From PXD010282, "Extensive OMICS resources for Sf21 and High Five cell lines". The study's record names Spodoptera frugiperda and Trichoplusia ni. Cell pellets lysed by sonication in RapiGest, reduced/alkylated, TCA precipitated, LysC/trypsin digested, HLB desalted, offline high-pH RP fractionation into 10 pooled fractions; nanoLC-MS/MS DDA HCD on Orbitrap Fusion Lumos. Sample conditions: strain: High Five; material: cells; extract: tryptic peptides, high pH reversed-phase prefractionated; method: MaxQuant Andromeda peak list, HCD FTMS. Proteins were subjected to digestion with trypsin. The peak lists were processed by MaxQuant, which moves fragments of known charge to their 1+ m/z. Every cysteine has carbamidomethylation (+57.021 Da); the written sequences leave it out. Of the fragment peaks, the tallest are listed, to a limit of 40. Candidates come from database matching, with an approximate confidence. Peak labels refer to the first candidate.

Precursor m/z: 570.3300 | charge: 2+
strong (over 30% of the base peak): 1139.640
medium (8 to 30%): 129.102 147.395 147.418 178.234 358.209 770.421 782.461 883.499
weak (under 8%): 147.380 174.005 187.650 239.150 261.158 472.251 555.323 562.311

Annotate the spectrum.
261.158 is y2 +NK | 358.209 is y3 +P | 472.251 is y4 +N | 770.421 is y7 +GQI | 883.499 is y8 +I | 555.323 is b5 | 782.461 is b7 +IN | 129.102 is y1-18 | 239.150 is b2-18

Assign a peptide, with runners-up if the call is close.
1. KQIGQINPNK (99%)

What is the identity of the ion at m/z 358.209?
Peak m/z 358.209 -> y3: the last 3 residues (PNK), charge 1+.

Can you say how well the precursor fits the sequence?
m/z (calc) = 570.3302; error = -0.4 ppm.

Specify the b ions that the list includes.
b5 and b7.